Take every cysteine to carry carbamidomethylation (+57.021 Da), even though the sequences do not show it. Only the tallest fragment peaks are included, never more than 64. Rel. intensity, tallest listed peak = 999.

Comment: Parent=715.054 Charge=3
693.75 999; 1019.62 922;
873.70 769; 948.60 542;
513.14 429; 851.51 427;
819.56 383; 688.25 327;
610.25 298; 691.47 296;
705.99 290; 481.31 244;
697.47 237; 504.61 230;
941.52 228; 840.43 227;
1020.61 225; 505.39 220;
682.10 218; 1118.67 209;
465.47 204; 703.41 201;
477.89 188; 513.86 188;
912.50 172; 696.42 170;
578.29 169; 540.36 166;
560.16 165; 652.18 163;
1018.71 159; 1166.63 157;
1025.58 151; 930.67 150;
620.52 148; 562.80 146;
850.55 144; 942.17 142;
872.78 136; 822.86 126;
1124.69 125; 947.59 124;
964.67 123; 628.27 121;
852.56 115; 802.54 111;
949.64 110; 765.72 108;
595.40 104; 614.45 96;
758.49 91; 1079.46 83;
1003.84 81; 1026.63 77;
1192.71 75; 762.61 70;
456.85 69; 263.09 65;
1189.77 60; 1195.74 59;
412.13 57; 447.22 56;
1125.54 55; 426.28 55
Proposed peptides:
#1 M(+15.99)NK(+8.01)TDLINAVAEQADLTK(+8.01)K(+8.01) 99%
Modified residues: oxidation on M1, a heavy SILAC label on K3, a heavy SILAC label on K18 and a heavy SILAC label on K19; Protein match: DNA-binding protein HU (hup, Q99U17); Protein positions: 1-19; Organism: Staphylococcus aureus; Residues whose order the peaks leave open: M1-N2, L16-K19
Fragment assignments:
1019.62  y9
873.70  y16^2+
948.60  y8
513.14  b9^2+
819.56  y7
691.47  y6
481.31  b4-H2O
941.52  y17^2+
840.43  b7
1020.61  y9 isotope
505.39  y4
1118.67  y10
477.89  b8^2+
560.16  y10^2+
1025.58  b9
620.52  y5
562.80  b10^2+
822.86  y15^2+
1124.69  b10
628.27  y17^3+
802.54  y7-NH3
949.64  y8 isotope
765.72  y14^2+
595.40  y11^2+
1026.63  b9 isotope
762.61  b14^2+
1189.77  y11
1195.74  b11
1125.54  b10 isotope

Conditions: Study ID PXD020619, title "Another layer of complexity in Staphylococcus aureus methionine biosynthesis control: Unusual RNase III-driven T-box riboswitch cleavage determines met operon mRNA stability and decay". Derived from Staphylococcus aureus subsp. aureus str. Newman. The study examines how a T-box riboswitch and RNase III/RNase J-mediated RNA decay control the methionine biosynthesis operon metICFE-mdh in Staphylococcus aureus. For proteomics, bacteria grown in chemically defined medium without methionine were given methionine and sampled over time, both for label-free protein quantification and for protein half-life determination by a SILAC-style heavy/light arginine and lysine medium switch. The sample: strain: Newman; material: cells; medium: chemically defined medium without methionine; treatment: methionine addition after methionine deprivation; dose: 10 mM methionine. Enzyme: trypsin. Fragment masses are of low resolution, good to about 0.5 m/z.